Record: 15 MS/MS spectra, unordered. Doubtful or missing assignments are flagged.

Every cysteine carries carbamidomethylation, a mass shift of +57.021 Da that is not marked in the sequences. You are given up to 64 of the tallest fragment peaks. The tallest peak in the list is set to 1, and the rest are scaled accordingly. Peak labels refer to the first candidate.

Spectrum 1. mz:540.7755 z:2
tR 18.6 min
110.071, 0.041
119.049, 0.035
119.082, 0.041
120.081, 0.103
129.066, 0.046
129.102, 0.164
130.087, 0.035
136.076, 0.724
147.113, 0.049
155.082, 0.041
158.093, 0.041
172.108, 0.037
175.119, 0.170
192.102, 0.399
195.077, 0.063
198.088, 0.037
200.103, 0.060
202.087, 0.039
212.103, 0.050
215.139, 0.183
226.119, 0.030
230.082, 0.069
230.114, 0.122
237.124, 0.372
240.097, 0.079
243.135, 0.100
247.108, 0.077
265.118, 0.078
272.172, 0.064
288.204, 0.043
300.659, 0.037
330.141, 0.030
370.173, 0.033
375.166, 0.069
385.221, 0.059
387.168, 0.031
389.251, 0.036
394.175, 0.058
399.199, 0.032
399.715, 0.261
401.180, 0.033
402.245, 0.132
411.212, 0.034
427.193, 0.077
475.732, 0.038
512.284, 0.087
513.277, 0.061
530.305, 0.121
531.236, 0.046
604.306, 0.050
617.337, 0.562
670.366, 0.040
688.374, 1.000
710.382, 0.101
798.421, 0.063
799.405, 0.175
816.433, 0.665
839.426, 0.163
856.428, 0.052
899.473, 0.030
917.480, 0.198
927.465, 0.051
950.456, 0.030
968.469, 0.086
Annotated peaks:
Imm-Y 136.076
y(1)-NH3 158.093
int QA-CO 172.108
y(1) 175.119
int QA 200.103
int TQ-H2O 212.103
int TQ 230.114
a(2) 237.124
b(2)-H2O 247.108
b(2) 265.118
y(2) 288.204
y(5)-NH3++ 300.659
int SQN 330.141
b(3)-H2O 375.166
y(3)-NH3 385.221
y(7)-H2O++ 399.715
int ASQN 401.180
y(3) 402.245
y(4)-NH3 513.277
y(4) 530.305
y(5) 617.337
y(6)-H2O 670.366
y(6) 688.374
y(7)-H2O 798.421
y(7)-NH3 799.405
y(7) 816.433
y(8)-H2O 899.473
y(8) 917.480
Putative peptide: YTQASQNIR
Match confidence: high, 99%

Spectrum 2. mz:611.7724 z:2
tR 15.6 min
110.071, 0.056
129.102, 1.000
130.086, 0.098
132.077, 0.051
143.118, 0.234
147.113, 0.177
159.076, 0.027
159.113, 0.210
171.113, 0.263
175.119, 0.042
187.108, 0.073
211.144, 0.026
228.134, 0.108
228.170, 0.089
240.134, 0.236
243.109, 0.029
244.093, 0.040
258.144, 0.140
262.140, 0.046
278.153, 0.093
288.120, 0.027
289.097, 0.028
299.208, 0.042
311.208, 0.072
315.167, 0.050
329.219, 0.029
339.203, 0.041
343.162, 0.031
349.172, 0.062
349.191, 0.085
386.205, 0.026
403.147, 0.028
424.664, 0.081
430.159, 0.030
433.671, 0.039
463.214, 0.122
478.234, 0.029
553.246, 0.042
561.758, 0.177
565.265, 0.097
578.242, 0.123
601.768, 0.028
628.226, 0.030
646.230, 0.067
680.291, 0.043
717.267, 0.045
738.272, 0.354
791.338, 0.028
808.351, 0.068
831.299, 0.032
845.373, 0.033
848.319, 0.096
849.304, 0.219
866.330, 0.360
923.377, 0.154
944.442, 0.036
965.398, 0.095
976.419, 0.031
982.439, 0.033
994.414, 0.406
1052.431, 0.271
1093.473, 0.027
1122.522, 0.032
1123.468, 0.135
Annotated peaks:
y(1)-H2O 129.102
y(1)-NH3 130.086
a(2) 143.118
y(1) 147.113
int AS 159.076
int SV-CO 159.113
b(2) 171.113
int SV 187.108
int VQ 228.134
b(3)-H2O 240.134
b(3) 258.144
y(2) 262.140
int QC 289.097
int SVQ 315.167
b(4)-H2O 339.203
y(3) 349.172
int ASVQ 386.205
y(7)-H2O++ 424.664
y(7)++ 433.671
y(4) 463.214
y(5) 578.242
y(6) 738.272
y(7)-H2O 848.319
y(7)-NH3 849.304
y(7) 866.330
y(8) 965.398
y(9) 1052.431
y(10) 1123.468
Putative peptide: VASVQCDNSDK
Match confidence: high, 99%
Probably mixed in: VKADQDSEAMK, charge 2, m/z 611.29; its peaks: b(2) 228.170, y(2) 278.153, b(3) 299.208, y(3) 349.191, y(4) 478.234, y(5) 565.265, y(6) 680.291, y(7) 808.351, y(8) 923.377, y(9) 994.414

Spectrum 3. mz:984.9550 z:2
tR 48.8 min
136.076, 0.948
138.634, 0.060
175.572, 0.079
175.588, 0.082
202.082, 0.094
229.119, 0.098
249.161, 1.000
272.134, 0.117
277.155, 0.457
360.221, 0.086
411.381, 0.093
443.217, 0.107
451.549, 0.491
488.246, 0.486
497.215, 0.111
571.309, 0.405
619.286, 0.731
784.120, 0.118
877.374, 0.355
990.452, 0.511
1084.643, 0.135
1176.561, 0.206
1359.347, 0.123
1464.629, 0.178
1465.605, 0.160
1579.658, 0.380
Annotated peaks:
Imm-Y 136.076
int SN 202.082
int LD 229.119
a(2) 249.161
b(2) 277.155
y(4) 488.246
y(5) 619.286
y(7) 877.374
y(8) 990.452
y(12) 1464.629
y(13) 1579.658
Putative peptide: YLLDSNSWIEEMPSER
Match confidence: fairly high, 90%

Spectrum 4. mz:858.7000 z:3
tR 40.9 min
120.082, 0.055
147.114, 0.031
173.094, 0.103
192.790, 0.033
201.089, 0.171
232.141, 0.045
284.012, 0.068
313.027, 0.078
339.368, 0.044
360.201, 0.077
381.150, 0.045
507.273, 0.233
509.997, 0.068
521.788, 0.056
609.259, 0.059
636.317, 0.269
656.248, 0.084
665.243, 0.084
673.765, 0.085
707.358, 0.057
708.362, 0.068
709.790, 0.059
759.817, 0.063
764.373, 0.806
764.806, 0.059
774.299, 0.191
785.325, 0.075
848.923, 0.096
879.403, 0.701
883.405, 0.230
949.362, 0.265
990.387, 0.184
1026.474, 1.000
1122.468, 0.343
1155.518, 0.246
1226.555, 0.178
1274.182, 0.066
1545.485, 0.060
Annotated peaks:
Imm-F 120.082
int AE-CO 173.094
int AE 201.089
y(2) 232.141
y(3) 360.201
y(4) 507.273
y(5) 636.317
y(6) 707.358
y(7) 764.373
y(8) 879.403
y(9) 1026.474
y(10) 1155.518
y(11) 1226.555
Putative peptide: (ac)-DGARDFRAEQCAEFDGAEFQGR
Match confidence: fairly high, 90%

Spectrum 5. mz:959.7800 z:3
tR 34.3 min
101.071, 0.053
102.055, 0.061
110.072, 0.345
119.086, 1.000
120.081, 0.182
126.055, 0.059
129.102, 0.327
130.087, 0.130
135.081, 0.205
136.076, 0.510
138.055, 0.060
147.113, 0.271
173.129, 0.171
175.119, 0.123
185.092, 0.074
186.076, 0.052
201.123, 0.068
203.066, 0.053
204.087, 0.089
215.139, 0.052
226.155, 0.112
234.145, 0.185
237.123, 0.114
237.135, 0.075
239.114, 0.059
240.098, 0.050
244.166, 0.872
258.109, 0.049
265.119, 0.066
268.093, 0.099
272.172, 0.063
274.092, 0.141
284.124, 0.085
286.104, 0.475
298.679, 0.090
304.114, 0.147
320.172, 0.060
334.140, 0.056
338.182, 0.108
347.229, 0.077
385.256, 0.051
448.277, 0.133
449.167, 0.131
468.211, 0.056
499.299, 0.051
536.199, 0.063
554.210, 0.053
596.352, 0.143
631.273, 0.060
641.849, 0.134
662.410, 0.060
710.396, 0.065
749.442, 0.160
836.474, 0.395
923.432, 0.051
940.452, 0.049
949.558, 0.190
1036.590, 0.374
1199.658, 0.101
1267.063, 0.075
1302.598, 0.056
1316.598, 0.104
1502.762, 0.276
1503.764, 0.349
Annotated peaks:
Imm-Q 101.071
Imm-E 102.055
y(1)-H2O 129.102
y(1)-NH3 130.087
Imm-Y 136.076
y(1) 147.113
y(2) 234.145
int DST-H2O 286.104
int DST 304.114
y(3) 347.229
y(4) 448.277
y(12)-H2O++ 641.849
y(6) 662.410
y(7) 749.442
y(8) 836.474
y(9) 949.558
y(10) 1036.590
y(11) 1199.658
y(14) 1502.762
y(14) iso1 1503.764
Putative peptide: (ac)-NSQESVTEQDSKDSTYSLSSTLTLSK
Match confidence: fairly high, 90%

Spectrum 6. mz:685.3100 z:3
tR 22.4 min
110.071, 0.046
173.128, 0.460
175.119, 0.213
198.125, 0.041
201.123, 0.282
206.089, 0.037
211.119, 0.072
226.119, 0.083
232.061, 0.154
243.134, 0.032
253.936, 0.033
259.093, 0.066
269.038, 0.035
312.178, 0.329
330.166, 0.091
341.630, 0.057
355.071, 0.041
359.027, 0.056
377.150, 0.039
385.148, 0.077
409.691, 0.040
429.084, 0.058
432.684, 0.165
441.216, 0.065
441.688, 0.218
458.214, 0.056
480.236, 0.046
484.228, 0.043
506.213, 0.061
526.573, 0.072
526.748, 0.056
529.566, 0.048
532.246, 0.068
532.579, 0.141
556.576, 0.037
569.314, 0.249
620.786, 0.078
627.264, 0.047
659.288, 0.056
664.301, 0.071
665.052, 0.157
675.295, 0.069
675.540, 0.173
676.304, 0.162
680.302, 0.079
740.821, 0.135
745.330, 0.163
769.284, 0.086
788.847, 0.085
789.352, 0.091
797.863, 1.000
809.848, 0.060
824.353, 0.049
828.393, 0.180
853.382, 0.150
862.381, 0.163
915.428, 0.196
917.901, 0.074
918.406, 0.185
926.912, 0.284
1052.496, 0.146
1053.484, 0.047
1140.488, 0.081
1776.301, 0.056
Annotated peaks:
Imm-H 110.071
a(2) 173.128
y(1) 175.119
int PQ-CO 198.125
b(2) 201.123
int PQ 226.119
int LE 243.134
int EE 259.093
y(2) 312.178
b(3) 330.166
y(3) 441.216
y(8)++ 458.214
y(9)++ 526.748
y(4) 569.314
y(11)++ 620.786
int PQETSH 680.302
y(13)-NH3++ 740.821
y(14)-H2O++ 788.847
y(14)-NH3++ 789.352
y(14)++ 797.863
y(7) 828.393
y(15)-H2O++ 853.382
y(15)++ 862.381
y(8) 915.428
y(16)-H2O++ 917.901
y(16)-H2O++ iso1 918.406
y(16)++ 926.912
y(9) 1052.496
Putative peptide: SLEEPQETSHSGSDKEHR picked at isotope +1
Match confidence: fairly high, 90%

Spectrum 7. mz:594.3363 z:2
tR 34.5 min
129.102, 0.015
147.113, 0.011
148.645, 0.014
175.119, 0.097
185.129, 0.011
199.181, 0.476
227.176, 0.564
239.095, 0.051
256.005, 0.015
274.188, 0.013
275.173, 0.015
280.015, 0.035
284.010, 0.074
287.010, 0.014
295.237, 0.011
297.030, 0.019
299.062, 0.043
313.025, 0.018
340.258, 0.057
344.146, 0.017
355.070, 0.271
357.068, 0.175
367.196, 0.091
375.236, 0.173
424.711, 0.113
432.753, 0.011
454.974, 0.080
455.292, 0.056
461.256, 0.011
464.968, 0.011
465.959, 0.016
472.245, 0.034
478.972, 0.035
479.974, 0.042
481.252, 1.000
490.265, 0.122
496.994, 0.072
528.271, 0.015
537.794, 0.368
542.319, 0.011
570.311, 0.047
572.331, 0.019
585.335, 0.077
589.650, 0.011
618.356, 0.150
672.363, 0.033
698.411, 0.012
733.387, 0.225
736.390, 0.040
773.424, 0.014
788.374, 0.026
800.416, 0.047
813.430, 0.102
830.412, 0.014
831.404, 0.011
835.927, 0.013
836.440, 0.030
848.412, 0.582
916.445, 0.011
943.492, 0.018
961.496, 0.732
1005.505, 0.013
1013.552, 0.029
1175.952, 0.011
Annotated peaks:
y(1) 175.119
a(2) 199.181
b(2) 227.176
y(2) 274.188
b(3) 340.258
int IDD 344.146
y(6)++ 367.196
y(3) 375.236
y(7)++ 424.711
b(4) 455.292
y(4)-H2O 472.245
y(8)++ 481.252
y(4) 490.265
y(9)++ 537.794
a(5) 542.319
b(5) 570.311
parent-H2O++ 585.335
y(5) 618.356
b(6) 698.411
y(6) 733.387
b(7) 813.430
y(7)-H2O 830.412
y(7) 848.412
y(8)-H2O 943.492
y(8) 961.496
b(9) 1013.552
Putative peptide: LLIDDKDTVR
Match confidence: high, 99%

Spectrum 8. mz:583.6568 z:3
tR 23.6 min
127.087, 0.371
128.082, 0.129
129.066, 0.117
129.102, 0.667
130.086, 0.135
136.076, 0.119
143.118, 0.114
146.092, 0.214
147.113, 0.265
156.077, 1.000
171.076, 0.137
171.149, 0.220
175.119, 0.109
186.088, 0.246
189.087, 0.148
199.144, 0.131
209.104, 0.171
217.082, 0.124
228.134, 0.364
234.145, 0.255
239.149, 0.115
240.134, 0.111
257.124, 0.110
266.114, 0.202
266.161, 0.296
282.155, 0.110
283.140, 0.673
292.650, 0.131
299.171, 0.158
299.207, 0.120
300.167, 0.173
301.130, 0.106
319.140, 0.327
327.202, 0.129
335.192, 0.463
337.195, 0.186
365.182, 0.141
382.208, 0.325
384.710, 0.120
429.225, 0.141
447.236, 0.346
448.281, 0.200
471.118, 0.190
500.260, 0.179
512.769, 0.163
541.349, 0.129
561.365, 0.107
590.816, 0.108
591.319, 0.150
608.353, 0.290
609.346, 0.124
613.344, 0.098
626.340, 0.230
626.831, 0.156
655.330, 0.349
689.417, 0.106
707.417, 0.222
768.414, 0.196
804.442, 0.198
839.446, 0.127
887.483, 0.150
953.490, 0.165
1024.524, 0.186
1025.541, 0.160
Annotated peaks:
int AG 129.066
Imm-Y 136.076
y(1) 156.077
int VV-CO 171.149
int AN 186.088
int VV 199.144
int AH 209.104
int VAG 228.134
int ANA 257.124
int HK 266.161
b(2)-H2O 282.155
b(2)-NH3 283.140
y(4)++ 292.650
int NAL 299.171
b(2) 300.167
y(2)-H2O 301.130
y(2) 319.140
int VVAG 327.202
int AHK 337.195
b(3)-NH3 382.208
y(6)++ 384.710
y(3)-H2O 429.225
y(3) 447.236
int AHKY 500.260
y(9)++ 512.769
y(11)++ 590.816
y(11)++ iso1 591.319
b(6)-H2O 608.353
y(12)++ 626.340
y(5) 655.330
b(7)-H2O 707.417
y(6) 768.414
y(7) 839.446
y(8) 953.490
y(9) 1024.524
Putative peptide: (carb)-QKVVAGVANALAHKYH
Match confidence: high, 98%

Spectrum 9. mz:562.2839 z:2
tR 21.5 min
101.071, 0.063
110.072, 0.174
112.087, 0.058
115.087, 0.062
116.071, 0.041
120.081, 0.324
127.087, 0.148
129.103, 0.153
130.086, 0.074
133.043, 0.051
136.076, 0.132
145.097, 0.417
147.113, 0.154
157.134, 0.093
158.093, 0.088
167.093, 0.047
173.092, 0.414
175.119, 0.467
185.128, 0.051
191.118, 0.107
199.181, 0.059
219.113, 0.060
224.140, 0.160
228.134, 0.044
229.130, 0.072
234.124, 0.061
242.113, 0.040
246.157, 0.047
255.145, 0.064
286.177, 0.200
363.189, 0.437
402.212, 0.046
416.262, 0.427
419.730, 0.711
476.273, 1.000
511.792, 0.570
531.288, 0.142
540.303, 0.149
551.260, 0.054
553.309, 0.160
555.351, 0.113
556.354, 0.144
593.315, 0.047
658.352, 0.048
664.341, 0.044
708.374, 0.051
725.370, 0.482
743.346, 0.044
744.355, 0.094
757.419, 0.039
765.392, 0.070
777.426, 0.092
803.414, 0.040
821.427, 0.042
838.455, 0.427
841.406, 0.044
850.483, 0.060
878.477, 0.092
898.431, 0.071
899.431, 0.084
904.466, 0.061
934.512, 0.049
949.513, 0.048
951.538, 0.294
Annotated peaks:
Imm-Q 101.071
Imm-R-NH3 112.087
Imm-C(cam) 133.043
Imm-Y 136.076
y(1)-NH3 158.093
y(1) 175.119
y(2)-NH3 229.130
y(2) 246.157
Putative peptide: (carb)-QLLYRCAR picked at isotope +1
Match confidence: very low, 25%
Competing matches: (carb)-Q(deam)LLYRCAR (very low, 10%)
The extra dalton could be deamidation or an isotope peak.

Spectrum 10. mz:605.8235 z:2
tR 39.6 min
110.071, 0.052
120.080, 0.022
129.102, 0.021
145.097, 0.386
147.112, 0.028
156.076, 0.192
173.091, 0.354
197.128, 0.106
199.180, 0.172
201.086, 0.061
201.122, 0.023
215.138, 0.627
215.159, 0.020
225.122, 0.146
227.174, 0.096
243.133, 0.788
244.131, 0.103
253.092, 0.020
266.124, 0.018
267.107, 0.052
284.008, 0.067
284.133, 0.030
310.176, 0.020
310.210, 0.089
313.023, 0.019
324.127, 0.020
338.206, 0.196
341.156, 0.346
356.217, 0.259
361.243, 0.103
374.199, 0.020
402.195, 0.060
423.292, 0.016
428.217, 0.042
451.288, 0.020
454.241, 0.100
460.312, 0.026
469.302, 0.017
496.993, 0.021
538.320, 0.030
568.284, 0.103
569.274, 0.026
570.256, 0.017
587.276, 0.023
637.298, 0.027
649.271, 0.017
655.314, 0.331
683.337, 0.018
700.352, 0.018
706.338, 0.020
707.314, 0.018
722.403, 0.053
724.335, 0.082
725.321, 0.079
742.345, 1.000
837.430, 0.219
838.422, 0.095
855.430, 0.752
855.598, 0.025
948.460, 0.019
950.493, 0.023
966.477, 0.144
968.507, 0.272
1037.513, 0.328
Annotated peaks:
Imm-H 110.071
y(1) 156.076
int LI-CO 199.180
int LS 201.122
a(2) 215.138
b(2)-H2O 225.122
int LI 227.174
b(2) 243.133
y(2)-H2O 266.124
y(2)-NH3 267.107
y(2) 284.133
y(3)-NH3 324.127
b(3)-H2O 338.206
y(3) 341.156
b(3) 356.217
int LSSN 402.195
y(8)++ 428.217
b(4)-H2O 451.288
y(4) 454.241
b(4) 469.302
b(5)-H2O 538.320
y(5) 568.284
y(6)-H2O 637.298
y(6) 655.314
y(7)-H2O 724.335
y(7)-NH3 725.321
y(7) 742.345
y(8) 855.430
y(9)-H2O 950.493
y(9) 968.507
Putative peptide: ELILSSNIGQH
Match confidence: high, 99%

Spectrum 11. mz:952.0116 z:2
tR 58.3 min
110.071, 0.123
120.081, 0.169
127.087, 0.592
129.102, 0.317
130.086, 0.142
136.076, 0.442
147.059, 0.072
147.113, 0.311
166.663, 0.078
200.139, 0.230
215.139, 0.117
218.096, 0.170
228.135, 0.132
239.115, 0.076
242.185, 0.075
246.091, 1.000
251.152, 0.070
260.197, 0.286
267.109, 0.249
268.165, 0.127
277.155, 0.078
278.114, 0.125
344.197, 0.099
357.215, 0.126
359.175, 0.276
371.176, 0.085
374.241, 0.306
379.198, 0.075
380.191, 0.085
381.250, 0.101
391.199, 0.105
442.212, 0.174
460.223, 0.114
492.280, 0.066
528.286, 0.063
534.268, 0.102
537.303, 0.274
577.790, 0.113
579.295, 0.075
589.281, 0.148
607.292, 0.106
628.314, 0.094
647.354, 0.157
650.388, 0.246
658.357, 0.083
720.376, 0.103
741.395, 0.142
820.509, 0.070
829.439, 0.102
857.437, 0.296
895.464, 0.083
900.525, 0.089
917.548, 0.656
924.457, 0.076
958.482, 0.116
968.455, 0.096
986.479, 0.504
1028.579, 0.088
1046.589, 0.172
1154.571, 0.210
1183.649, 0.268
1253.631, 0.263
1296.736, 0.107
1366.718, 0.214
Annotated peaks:
Imm-H 110.071
Imm-F 120.081
y(1)-H2O 129.102
y(1)-NH3 130.086
Imm-Y 136.076
y(1) 147.113
int NL-CO 200.139
int LT 215.139
a(2) 218.096
int NL 228.135
int HE-CO 239.115
y(2)-H2O 242.185
b(2) 246.091
int LH 251.152
y(2) 260.197
int HE 267.109
int PAV 268.165
int LY 277.155
int YN 278.114
y(3)-NH3 357.215
b(3) 359.175
y(3) 374.241
int LHE 380.191
int PAVL 381.250
int LYN 391.199
b(4)-H2O 442.212
b(4) 460.223
y(4) 537.303
b(10)++ 577.790
a(5) 579.295
b(5)-H2O 589.281
b(5) 607.292
y(5) 650.388
int PAVLYN 658.357
b(6) 720.376
a(7) 829.439
b(7) 857.437
y(8)-NH3 900.525
y(8) 917.548
a(8) 958.482
b(8) 986.479
y(9)-H2O 1028.579
y(9) 1046.589
b(10) 1154.571
y(10) 1183.649
b(11) 1253.631
y(11) 1296.736
b(12) 1366.718
Putative peptide: (carb)-AMLTFLHEPAVLYNLK
Match confidence: high, 99%

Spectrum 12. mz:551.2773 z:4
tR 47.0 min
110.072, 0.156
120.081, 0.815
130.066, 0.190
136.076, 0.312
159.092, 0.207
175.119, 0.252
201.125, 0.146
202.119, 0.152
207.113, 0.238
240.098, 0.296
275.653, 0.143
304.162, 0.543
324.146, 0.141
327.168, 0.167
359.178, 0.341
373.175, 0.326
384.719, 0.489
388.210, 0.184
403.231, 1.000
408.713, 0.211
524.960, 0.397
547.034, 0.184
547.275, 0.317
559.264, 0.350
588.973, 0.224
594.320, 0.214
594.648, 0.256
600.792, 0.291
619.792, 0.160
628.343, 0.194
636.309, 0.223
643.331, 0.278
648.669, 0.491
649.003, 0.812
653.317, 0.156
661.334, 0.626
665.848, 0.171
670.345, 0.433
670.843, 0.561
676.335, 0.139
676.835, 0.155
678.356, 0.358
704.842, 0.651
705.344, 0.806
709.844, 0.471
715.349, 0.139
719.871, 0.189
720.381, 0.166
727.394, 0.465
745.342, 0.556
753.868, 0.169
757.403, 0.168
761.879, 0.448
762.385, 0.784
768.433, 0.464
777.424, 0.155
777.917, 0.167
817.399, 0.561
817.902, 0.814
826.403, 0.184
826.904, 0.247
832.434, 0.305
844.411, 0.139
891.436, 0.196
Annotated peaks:
Imm-H 110.072
Imm-F 120.081
Imm-Y 136.076
Imm-W 159.092
y(1) 175.119
y(3)++ 202.119
y(4)++ 275.653
y(2) 304.162
y(6)++ 388.210
y(3) 403.231
y(14)+++ 594.320
y(15)+++ 648.669
y(15)+++ iso1 649.003
y(5)-NH3 661.334
y(11)++ 670.345
y(11)++ iso1 670.843
y(5) 678.356
y(12)++ 719.871
y(6)-H2O 757.403
b(13)-NH3++ 817.902
y(7) 832.434
b(14)-NH3++ 891.436
Putative peptide: EKYRWVEQHLGPQFVER picked at isotope +1
Match confidence: low, 60%
Competing matches: EKYRWVEQ(deam)HLGPQFVER (very low, 30%)
The extra dalton could be deamidation or an isotope peak.

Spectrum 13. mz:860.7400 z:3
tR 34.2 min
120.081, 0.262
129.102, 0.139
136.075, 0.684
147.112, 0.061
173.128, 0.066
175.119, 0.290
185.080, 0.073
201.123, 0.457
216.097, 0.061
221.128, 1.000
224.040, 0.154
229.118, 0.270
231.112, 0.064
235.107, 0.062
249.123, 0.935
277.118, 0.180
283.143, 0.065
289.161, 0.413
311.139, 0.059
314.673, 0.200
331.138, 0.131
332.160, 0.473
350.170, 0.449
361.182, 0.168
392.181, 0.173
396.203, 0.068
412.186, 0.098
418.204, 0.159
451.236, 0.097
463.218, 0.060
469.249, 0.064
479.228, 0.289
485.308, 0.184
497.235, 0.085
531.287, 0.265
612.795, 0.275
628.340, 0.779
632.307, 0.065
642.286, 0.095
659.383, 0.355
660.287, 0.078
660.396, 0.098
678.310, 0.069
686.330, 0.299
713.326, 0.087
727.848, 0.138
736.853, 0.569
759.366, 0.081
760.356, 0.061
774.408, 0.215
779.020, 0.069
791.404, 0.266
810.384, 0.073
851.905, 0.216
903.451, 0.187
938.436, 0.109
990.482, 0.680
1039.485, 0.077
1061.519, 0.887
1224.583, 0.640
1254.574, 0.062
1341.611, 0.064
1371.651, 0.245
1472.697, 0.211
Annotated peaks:
Imm-F 120.081
Imm-Y 136.075
y(1) 175.119
int AGS 216.097
int TF-CO 221.128
int TF-H2O 231.112
int YA 235.107
int TF 249.123
int FY-CO 283.143
y(2) 289.161
int FY 311.139
int TFT-H2O 332.160
int TFT 350.170
int TFY 412.186
y(3) 418.204
int TFTF 497.235
y(4) 531.287
y(10)++ 612.795
y(5) 659.383
y(11)++ 686.330
y(12)-H2O++ 727.848
y(12)++ 736.853
b(13)++ 760.356
y(6) 774.408
y(13)++ 810.384
y(14)-H2O++ 851.905
y(7) 903.451
y(8) 990.482
y(17)-NH3++ 1039.485
y(9) 1061.519
y(10) 1224.583
y(11) 1371.651
y(12) 1472.697
Putative peptide: RAGSNVM(ox)QTFTFYASEDKLENR
Match confidence: high, 99%

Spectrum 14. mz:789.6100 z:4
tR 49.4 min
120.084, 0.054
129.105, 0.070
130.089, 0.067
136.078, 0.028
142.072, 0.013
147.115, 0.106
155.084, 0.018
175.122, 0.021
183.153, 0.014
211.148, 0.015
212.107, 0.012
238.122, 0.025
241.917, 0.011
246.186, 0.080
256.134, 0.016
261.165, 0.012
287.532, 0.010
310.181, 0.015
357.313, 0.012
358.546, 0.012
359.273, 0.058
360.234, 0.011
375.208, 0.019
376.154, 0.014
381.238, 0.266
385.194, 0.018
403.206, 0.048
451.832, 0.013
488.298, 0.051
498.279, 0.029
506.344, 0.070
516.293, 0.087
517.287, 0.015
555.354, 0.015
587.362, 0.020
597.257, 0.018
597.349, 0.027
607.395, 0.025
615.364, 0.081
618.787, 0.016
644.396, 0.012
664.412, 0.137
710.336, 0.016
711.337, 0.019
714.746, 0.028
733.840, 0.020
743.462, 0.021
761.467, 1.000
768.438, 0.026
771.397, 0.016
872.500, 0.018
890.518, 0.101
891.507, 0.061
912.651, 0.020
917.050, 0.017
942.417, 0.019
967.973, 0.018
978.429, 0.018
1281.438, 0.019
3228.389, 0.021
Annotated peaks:
Imm-F 120.084
y(1)-H2O 129.105
y(1)-NH3 130.089
Imm-Y 136.078
y(1) 147.115
int PG 155.084
int PGT-H2O 238.122
y(2) 246.186
int PGT 256.134
int FL 261.165
y(3) 359.273
int FLV 360.234
y(7)++ 381.238
int PGTF 403.206
y(4) 506.344
int PGTFL 516.293
y(5) 607.395
int PGTFLV 615.364
y(6) 664.412
y(7)-H2O 743.462
y(7) 761.467
y(8)-H2O 872.500
y(8) 890.518
Putative peptide: CPERHYWAQGKLCCQMCEPGTFLVK
Match confidence: low, 60%

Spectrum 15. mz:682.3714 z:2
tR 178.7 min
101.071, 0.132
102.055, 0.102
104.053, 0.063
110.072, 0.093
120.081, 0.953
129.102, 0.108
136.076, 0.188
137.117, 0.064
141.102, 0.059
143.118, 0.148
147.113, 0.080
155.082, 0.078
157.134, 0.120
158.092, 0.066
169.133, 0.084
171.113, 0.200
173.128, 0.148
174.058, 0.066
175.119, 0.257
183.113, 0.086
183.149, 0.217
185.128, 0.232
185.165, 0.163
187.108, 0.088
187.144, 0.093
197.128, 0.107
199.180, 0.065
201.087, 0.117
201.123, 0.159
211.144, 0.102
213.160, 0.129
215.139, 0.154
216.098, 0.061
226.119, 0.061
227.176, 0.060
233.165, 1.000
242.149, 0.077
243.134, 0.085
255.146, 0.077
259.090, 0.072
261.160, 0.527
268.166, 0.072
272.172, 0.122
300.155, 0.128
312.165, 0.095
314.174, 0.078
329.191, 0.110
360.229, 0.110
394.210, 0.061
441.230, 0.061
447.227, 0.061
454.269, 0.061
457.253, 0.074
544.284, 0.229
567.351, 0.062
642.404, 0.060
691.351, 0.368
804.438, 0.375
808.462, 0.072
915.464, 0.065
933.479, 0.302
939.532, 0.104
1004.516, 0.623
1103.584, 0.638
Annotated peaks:
Imm-Q 101.071
Imm-E 102.055
Imm-F 120.081
int VA-CO 143.118
int GP 155.082
y(1)-NH3 158.092
int VA 171.113
y(1) 175.119
int IV-CO 185.165
int AE 201.087
int IV 213.160
int EL-CO 215.139
int SQ 216.098
a(2) 233.165
int EL 243.134
y(2)-NH3 255.146
b(2) 261.160
y(2) 272.172
int VAE 300.155
y(3)-NH3 312.165
int AEL 314.174
y(3) 329.191
b(3) 360.229
y(7)-NH3++ 394.210
y(4) 457.253
y(5) 544.284
y(6) 691.351
y(7) 804.438
y(8)-H2O 915.464
y(8) 933.479
y(9) 1004.516
y(10) 1103.584
Putative peptide: FIVAELFSQGPR
Match confidence: high, 99%

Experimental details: The analysed material came from Homo sapiens. Note that fragmentation was by HCD.